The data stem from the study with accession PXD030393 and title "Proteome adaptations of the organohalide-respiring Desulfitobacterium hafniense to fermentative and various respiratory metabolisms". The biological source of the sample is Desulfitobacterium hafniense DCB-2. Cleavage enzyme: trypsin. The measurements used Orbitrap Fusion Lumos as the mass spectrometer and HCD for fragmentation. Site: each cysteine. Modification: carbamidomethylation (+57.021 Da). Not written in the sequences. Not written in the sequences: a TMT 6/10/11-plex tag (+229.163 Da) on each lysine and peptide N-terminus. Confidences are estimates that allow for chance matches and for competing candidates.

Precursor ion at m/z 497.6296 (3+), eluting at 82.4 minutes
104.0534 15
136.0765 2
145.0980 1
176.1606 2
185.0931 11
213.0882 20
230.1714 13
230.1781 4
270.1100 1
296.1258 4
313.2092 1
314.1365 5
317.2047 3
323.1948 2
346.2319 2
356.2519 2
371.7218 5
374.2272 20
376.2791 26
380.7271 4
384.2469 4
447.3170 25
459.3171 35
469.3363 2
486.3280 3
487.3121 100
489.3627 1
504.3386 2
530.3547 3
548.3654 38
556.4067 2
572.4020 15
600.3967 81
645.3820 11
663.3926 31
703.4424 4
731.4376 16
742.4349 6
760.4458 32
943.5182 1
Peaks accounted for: 104.0534 -> imm M; 185.0931 -> int. PD-CO; 213.0882 -> int. PD; 230.1714 -> intact tag; 296.1258 -> int. PDT-H2O; 314.1365 -> int. PDT; 317.2047 -> b1; 323.1948 -> y4-H2O²⁺; 346.2319 -> a2; 371.7218 -> y5-H2O²⁺; 374.2272 -> b2; 376.2791 -> y1; 380.7271 -> y5²⁺; 447.3170 -> y2; 459.3171 -> a3; 487.3121 -> b3; 530.3547 -> y3-H2O; 548.3654 -> y3; 572.4020 -> a4; 600.3967 -> b4; 645.3820 -> y4-H2O; 663.3926 -> y4; 703.4424 -> a5; 731.4376 -> b5; 742.4349 -> y5-H2O; 760.4458 -> y5; 943.5182 -> b7
Best match: SGIIMPDTAK
P(correct): 0.99
Alternative assignments: nothing close
Mods: only the fixed ones; Elemental formula: C60[13C]8H117N13[15N]2O19S; Theoretical neutral mass: 1489.8580 Da; Share of listed intensity explained: 95%; Bond coverage: 9 of 9; Protein's organism: Desulfitobacterium hafniense; Measured neutral mass: 1489.867 Da; Order not shown by the fragments: none